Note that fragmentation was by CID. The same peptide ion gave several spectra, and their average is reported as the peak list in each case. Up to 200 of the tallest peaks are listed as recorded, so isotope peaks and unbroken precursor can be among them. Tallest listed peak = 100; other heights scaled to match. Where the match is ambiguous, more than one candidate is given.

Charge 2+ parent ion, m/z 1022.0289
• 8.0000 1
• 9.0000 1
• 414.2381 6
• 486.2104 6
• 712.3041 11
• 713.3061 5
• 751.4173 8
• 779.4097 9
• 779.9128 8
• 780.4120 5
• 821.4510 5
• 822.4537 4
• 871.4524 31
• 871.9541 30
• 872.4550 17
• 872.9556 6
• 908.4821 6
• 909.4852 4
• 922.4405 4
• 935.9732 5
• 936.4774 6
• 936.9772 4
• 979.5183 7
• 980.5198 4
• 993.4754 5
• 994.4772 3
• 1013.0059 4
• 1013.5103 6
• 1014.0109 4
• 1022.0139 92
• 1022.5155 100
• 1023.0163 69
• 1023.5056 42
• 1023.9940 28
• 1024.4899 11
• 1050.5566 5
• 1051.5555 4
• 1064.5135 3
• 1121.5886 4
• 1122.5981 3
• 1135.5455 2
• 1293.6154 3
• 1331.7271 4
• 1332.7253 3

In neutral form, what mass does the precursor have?
The calculation (m/z − 1.00728) × 2 returns 2042.043 Da.

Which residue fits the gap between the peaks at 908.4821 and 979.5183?
For a gap of 71.0362, the match is alanine (A), with residue mass 71.0371.

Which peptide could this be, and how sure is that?
- ATEPSPEPLAAASAPAPAPAAR (99%)

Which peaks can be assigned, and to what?
1022.5155: precursor++ M+1, 1022.0139: precursor++, 1023.0163: precursor++ M+2, 1023.5056: precursor++ M+3, 871.4524: y19++, 871.9541: y19++ M+1, 872.4550: y19++ M+2, 712.3041: b7, 779.4097: y17++, 779.9128: y17++ M+1, 979.5183: y11, 908.4821: y10, 936.4774: y20++ M+1, 414.2381: y4, 1013.5103: precursor-H2O++ M+1, 486.2104: b5, 872.9556: y19++ M+3, 935.9732: y20++, 1050.5566: y12, 821.4510: y9, 780.4120: y17++ M+2, 713.3061: b7 M+1, 993.4754: b10, 1331.7271: y15, 1013.0059: precursor-H2O++, 1121.5886: y13, 980.5198: y11 M+1, 1014.0109: precursor-H2O++ M+2, 909.4852: y10 M+1, 1051.5555: y12 M+1, 922.4405: b9, 822.4537: y9 M+1, 936.9772: y20++ M+2, 1332.7253: y15 M+1, 1064.5135: b11, 1293.6154: b14, 994.4772: b10 M+1, 1122.5981: y13 M+1, 1135.5455: b12

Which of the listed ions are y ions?
y4, y9, y10, y11, y12, y13, y15, y17, y19 and y20.

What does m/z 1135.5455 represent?
That's b12 at m/z 1135.5455, in other words the first 12 residues (ATEPSPEPLAAA), charge 1+.

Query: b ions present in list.
b5, b7, b9, b10, b11, b12 and b14.